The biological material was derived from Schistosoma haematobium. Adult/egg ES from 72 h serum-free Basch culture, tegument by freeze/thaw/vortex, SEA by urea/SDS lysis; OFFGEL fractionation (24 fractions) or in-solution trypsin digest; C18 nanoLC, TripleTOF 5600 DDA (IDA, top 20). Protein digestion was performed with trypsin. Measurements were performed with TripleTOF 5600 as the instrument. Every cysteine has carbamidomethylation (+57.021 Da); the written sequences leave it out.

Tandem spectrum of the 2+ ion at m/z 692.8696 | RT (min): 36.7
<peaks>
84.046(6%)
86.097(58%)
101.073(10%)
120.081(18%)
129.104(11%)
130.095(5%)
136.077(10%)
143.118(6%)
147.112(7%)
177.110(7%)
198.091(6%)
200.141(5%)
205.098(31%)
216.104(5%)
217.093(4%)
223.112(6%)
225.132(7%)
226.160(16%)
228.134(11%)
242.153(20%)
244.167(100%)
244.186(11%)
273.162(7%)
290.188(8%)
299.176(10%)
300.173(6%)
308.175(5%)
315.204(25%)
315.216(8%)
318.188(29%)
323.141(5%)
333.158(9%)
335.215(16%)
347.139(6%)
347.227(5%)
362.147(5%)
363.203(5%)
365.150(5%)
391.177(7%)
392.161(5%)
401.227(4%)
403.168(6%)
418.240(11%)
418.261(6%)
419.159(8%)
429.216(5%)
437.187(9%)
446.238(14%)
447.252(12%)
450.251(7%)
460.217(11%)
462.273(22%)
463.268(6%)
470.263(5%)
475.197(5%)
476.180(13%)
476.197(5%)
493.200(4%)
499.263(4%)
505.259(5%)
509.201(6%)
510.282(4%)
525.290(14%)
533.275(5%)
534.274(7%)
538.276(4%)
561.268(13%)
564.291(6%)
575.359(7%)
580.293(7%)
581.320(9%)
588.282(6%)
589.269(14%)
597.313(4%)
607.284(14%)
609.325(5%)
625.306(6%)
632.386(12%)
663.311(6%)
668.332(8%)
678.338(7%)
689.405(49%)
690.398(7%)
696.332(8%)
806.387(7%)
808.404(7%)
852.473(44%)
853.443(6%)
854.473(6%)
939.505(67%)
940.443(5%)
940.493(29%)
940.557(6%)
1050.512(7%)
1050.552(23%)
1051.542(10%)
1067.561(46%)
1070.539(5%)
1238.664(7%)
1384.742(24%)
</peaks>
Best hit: FGIQSYGGIFAPK (99%)
Mods: none
Molecular formula: C67H97N15O17
Precursor mass error: +4.3 ppm
Explained intensity: 57%
Bonds covered: 11 of 12
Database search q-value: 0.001
Precursor neutral mass: 1383.725 Da
Order not shown by the fragments: F1-G2
Fragment annotation:
imm(Q-NH3)	84.046
imm(L/I)	86.097
imm(Q)	101.073
imm(F)	120.081
y1-H2O	129.104
imm(Y)	136.077
y1	147.112
b2	205.098
int(GGI)	228.134
int(IQ)	242.153
y2	244.167
a3	290.188
int(GIQ)	299.176
b3-H2O	300.173
y6-NH3^2+	308.175
y3	315.204
b3	318.188
int(SYGG)	365.150
b4-NH3	429.216
b4	446.238
y4	462.273
b5	533.275
y10^2+	534.274
y5	575.359
y6	632.386
b6-H2O	678.338
y7	689.405
b6	696.332
y8	852.473
y9	939.505
y10-NH3	1050.512
y10	1067.561
b10	1070.539
p	1384.742